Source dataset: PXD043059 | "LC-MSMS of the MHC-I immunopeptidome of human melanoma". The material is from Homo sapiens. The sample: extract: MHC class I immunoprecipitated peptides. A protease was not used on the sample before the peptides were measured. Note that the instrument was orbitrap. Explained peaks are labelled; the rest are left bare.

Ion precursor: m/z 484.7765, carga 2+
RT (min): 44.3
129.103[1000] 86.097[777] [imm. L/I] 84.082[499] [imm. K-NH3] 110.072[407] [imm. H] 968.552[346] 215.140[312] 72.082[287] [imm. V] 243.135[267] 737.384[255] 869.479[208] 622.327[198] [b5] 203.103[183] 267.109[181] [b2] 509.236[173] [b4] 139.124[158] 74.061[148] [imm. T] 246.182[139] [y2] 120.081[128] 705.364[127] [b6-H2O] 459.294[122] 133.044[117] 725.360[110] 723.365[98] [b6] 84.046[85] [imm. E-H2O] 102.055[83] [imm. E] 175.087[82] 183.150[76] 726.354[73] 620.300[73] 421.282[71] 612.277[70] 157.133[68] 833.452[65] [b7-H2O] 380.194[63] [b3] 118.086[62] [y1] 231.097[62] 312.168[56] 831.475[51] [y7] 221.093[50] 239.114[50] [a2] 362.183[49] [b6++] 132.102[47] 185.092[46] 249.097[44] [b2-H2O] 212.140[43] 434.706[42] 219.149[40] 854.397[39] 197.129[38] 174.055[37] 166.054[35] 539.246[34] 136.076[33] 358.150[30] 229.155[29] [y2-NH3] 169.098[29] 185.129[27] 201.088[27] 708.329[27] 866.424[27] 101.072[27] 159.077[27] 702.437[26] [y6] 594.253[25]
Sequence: HEIELTKV, 0.99
Modified residues: none
Molecular formula: C43H73N11O14
Precursor error: +4.7 ppm
Bond coverage: 7 of 7
Residues the ladder does not order: none